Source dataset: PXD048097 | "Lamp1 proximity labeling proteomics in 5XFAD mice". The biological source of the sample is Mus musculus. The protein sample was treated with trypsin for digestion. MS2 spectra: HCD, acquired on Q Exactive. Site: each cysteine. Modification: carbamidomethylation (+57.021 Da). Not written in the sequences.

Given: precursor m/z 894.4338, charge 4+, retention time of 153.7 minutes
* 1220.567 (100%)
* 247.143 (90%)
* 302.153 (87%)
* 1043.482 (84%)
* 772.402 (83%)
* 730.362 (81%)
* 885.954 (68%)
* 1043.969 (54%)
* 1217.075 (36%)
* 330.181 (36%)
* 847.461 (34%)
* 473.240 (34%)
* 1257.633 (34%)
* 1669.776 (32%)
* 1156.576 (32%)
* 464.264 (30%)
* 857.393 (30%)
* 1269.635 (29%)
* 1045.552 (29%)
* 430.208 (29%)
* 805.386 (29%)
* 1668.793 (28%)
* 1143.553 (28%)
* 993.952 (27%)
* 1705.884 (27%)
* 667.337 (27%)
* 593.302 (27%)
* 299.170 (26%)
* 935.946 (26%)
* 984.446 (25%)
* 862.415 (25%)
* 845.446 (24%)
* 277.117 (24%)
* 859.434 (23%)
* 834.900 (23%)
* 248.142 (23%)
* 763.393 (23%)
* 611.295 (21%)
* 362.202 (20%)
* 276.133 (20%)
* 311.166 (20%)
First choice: MAVQFELEDLNM[Oxidation]RPDPEPLLTEM[Oxidation]IHEAAFR - 90%
Molecular formula: C156H244N40O50S3
Calculated mass: 3573.6942 Da
Mass error: +3.3 ppm
Explained intensity: 37%
Protein: Mitochondrial-processing peptidase subunit alpha (Pmpca, Q9DC61)
Protein's organism: Mus musculus
Order not shown by the fragments: M1-V3, F5-E17, P18-L19, T21-I24, A27-R30
Identified fragments: y10 at 1220.57; b3 at 302.15; y13++ at 772.40; y6 at 730.36; y10-CH4SO at 1156.58; y4 at 464.26; b4 at 430.21; y15-CH4SO at 1705.88; y11++ at 667.34; y5 at 593.30; int AVQ at 299.17; y13-H2O++ at 763.39